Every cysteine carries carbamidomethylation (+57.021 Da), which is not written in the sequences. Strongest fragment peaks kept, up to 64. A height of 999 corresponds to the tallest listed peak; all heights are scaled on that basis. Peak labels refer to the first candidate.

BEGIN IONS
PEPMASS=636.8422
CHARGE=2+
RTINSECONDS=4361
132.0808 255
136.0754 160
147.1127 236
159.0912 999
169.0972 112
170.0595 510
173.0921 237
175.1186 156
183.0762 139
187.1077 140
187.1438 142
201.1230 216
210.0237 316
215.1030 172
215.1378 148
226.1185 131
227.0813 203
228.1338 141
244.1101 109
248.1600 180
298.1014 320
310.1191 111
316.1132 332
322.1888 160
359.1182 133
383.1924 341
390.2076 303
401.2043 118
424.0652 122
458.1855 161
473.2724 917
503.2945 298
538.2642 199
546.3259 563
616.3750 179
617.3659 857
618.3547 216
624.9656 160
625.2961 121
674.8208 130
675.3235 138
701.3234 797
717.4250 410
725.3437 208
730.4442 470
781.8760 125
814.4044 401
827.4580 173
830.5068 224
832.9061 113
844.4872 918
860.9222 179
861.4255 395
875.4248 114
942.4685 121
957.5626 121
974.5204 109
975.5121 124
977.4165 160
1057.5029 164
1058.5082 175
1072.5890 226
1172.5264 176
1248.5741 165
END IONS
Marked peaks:
147.1127: y1
173.0921: a2
183.0762: b2-H2O
298.1014: b3-H2O
316.1132: b3
546.3259: y6
617.3659: y7
730.4442: y8
827.4580: y9-NH3
844.4872: y9
957.5626: y10
1072.5890: y11
Call: EADINLAGATGLK (confidence 0.99)
Elemental formula: C54H93N15O20
Matched intensity: 28%
Bond coverage: 7 of 12
Taxon: Cricetulus griseus
Measured neutral mass: 1271.670 Da

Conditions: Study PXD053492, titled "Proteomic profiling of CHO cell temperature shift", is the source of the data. This sample is of Cricetulus griseus origin. Sample conditions: strain: CHO-K1 (monoclonal antibody producing); material: cells; medium: SFM-II; treatment: 37 °C (no shift). The protease here was trypsin. Recorded with HCD fragmentation (instrument: Orbitrap Eclipse).